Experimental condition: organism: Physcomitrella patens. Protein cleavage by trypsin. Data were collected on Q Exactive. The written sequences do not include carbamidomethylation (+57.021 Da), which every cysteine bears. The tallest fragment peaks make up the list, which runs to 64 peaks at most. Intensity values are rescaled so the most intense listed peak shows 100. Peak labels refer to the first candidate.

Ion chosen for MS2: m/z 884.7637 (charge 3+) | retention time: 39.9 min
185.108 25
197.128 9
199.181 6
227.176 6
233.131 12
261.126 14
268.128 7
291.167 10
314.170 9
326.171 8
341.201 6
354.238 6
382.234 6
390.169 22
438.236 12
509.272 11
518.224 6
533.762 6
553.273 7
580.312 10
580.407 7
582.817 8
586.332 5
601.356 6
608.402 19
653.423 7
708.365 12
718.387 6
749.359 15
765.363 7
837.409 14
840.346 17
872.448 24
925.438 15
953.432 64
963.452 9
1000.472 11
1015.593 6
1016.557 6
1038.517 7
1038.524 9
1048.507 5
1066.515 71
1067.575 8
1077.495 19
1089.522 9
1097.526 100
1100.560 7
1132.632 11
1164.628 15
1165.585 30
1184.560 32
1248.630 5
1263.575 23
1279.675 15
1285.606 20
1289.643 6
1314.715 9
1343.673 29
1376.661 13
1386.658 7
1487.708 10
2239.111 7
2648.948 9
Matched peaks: 291.167 is y3, 438.236 is y4, 509.272 is y5, 580.312 is y6, 708.365 is y7, 837.409 is y8, 1000.472 is y9, 1097.526 is y10, 1184.560 is y11, 1285.606 is y12, 1386.658 is y13, 1487.708 is y14, 553.273 is b5, 840.346 is b8, 953.432 is b9, 1066.515 is b10, 533.762 is b10^2+, 1165.585 is b11, 1048.507 is b10-H2O, 1248.630 is b12-H2O, 925.438 is a9, 1038.524 is a10, 199.181 is internal LI-CO, 227.176 is internal LI, 233.131 is internal PY-CO, 261.126 is internal PY, 390.169 is internal PYE, 518.224 is internal PYEQ
Leading candidate: TTNVHGDDLIVTTTSPYEQAAFGSK
Assignment confidence: 99%
Formula: C115H178N30O42
Calculated mass: 2651.2715 Da
Cleavages seen: 16 of 24
Observed mass: 2651.269 Da